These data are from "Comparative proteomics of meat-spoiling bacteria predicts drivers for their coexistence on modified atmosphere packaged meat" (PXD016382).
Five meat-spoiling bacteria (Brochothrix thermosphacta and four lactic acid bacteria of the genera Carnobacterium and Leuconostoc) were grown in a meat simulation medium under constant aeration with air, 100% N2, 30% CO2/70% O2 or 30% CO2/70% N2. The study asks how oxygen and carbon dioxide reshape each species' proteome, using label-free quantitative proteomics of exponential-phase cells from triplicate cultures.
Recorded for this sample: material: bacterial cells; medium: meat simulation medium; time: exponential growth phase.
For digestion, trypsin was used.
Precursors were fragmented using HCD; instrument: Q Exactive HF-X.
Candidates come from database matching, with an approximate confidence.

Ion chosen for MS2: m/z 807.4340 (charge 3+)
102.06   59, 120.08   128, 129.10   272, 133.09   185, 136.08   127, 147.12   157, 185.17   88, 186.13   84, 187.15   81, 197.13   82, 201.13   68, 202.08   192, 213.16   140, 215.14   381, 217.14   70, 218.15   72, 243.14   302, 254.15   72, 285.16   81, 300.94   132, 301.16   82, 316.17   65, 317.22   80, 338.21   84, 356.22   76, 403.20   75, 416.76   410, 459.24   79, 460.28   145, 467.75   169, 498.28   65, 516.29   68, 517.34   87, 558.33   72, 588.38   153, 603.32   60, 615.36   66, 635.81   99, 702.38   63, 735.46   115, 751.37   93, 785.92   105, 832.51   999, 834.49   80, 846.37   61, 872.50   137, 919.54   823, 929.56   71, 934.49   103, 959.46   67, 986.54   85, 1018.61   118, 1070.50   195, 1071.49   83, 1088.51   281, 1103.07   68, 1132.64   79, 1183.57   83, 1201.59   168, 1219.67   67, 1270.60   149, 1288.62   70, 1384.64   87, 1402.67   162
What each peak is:
147.12,y1
218.15,y2
317.22,y3
517.34,y5
588.38,y6
735.46,y7
832.51,y8
416.76,y8(2+)
919.54,y9
460.28,y9(2+)
1018.61,y10
1132.64,y11
1219.67,y12
243.14,b2
356.22,b3
959.46,b8
1088.51,b9
1201.59,b10
1288.62,b11
1402.67,b12
751.37,b13(2+)
129.10,y1-H2O
201.13,y2-NH3
338.21,b3-H2O
1070.50,b9-H2O
1183.57,b10-H2O
1270.60,b11-H2O
635.81,b11-H2O(2+)
1384.64,b12-H2O
102.06,a1
215.14,a2
185.17,int IV-CO
202.08,int SN
213.16,int IV
301.16,int SNV
316.17,int PFA
403.20,int SPFA
615.36,int PFASIV
120.08,imm. F
136.08,imm. Y
Ranked matches: {"EIIYTHSDEISNVSPFASIVAK": "highly likely"}
Calculated mass: 2419.2271 Da
Error: +21.9 ppm
Share of listed intensity explained: 76%
Cleavages seen: 15 of 21
Protein match: DNA-3-methyladenine glycosylase (BTBSAS_110034, A0A1D2JX38)
Location: 119-140
Protein's organism: Brochothrix thermosphacta
Residues the ladder does not order: E1-I2, Y4-D8, S18-I19